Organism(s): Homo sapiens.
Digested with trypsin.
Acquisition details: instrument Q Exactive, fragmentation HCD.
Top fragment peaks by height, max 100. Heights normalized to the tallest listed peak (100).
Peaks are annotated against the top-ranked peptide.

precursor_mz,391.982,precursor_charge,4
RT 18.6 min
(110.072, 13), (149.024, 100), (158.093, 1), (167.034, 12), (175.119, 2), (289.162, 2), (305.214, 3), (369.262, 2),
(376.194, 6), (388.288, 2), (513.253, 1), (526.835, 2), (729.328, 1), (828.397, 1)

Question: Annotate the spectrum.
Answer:
175.12 → y1+ +R
289.16 → y3+ +GG
376.19 → y4+ +S
513.25 → y5+ +H
729.33 → y7+ +SE
828.40 → y8+ +V
369.26 → b1++ +[+304.2071]-K[+304.2071]
526.84 → b4++ +VSE
158.09 → y1-NH3+
110.07 → H immonium
305.21 → intact tag

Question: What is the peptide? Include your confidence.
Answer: [+304.2071]-K[+304.2071]VSEHSGGR, probability 0.99

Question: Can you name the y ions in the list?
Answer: y1, y3, y4, y5, y7 and y8.

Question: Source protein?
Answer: Thioredoxin domain-containing protein 5 (TXNDC5, Q8NBS9), residues 407 to 415.

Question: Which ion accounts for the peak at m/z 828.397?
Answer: The peak at m/z 828.397 comes from y8+, that is, the last 8 residues (VSEHSGGR), charge 1+.